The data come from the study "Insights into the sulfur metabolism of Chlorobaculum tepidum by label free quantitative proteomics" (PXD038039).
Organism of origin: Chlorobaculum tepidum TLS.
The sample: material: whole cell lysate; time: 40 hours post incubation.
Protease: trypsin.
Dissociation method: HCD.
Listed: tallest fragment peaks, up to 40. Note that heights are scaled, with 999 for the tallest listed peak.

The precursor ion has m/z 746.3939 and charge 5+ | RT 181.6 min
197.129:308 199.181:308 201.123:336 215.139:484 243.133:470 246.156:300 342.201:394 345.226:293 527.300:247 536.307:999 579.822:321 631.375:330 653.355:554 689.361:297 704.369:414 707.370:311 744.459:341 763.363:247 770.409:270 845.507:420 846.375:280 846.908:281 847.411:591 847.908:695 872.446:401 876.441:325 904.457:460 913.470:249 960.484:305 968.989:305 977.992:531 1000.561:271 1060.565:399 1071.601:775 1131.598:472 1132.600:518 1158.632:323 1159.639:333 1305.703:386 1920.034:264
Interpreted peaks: 631.375 -> y5 | 744.459 -> y6 | 845.507 -> y7 | 1071.601 -> y9 | 536.307 -> y9^2 | 1158.632 -> y10 | 579.822 -> y10^2 | 1305.703 -> y11 | 653.355 -> y11^2 | 243.133 -> b2 | 342.201 -> b3 | 707.370 -> b6 | 1159.639 -> b10 | 913.470 -> b16^2 | 977.992 -> b17^2 | 527.300 -> y9-H2O^2 | 689.361 -> b6-H2O | 704.369 -> b12-H2O^2 | 904.457 -> b16-H2O^2 | 968.989 -> b17-H2O^2 | 215.139 -> a2 | 201.123 -> internal IS
Ranked matches:
#1 ELVIHDPEILEHISAEEINQLFSPETIQDKLK | 90%
Monoisotopic mass: 3726.9356 Da
Intensity explained: 59%
Bond coverage: 12 of 31
From protein: Adenylosuccinate lyase (purB, Q8KDQ6)
Observed mass: 3726.933 Da
Further peaks fit a co-eluting peptide: YKDLQDIIAILGM[Oxidation]DELSDEDKLVVAR, charge 4, m/z 745.39; its peaks: 246.156 -> y2 | 345.226 -> y3 | 763.363 -> b6 | 876.441 -> b7 | 1060.565 -> b9 | 1131.598 -> y10